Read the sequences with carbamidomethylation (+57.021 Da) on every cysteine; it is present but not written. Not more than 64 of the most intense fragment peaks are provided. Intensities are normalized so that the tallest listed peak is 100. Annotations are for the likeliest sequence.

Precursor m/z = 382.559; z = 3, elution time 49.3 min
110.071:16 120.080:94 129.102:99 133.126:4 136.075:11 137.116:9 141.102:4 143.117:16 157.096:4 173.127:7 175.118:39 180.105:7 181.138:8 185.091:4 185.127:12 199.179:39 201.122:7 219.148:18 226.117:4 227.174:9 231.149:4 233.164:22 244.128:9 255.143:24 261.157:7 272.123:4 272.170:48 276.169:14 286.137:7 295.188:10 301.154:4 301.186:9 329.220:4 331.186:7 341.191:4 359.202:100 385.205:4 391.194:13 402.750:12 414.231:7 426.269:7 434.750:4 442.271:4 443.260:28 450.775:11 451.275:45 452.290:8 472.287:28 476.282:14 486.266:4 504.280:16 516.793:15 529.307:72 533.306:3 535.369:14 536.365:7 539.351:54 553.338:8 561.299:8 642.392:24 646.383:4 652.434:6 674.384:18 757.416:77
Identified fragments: 175.118 (y1), 272.170 (y2), 359.202 (y3), 180.105 (y3++), 472.287 (y4), 529.307 (y5), 642.392 (y6), 757.416 (y7), 443.260 (y8++), 516.793 (y9++), 261.157 (b2), 504.280 (b4), 674.384 (b6), 255.143 (y2-NH3), 341.191 (y3-H2O), 434.750 (y8-NH3++), 486.266 (b4-H2O), 244.128 (b4-NH3++), 233.164 (a2), 476.282 (a4), 157.096 (internal SP-CO), 173.127 (internal LS-CO), 185.091 (internal SP), 201.122 (internal LS), 276.169 (internal FK), 286.137 (internal DIG), 391.194 (internal FKD), 414.231 (internal KDIG), 120.080 (immonium F)
Best match: LFKDIGLSPR
ID confidence: confident, 99%
Elemental formula: C53H88N14O14
Theoretical neutral mass: 1144.6604 Da
Share of listed intensity explained: 60%
Cleavages seen: 9 of 9
Observed mass: 1144.655 Da
Order taken from the database: none

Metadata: The biological source of the sample is Homo sapiens. Conditions of this sample: extract: whole proteome; method: triplex SILAC (light/medium/heavy), basic reversed-phase fractionation, Q Exactive; silac mix: light lenalidomide 1 uM, medium lenalidomide 10 uM, heavy DMSO; fraction: 21. Proteolysis was carried out with trypsin. Fragmentation type: HCD.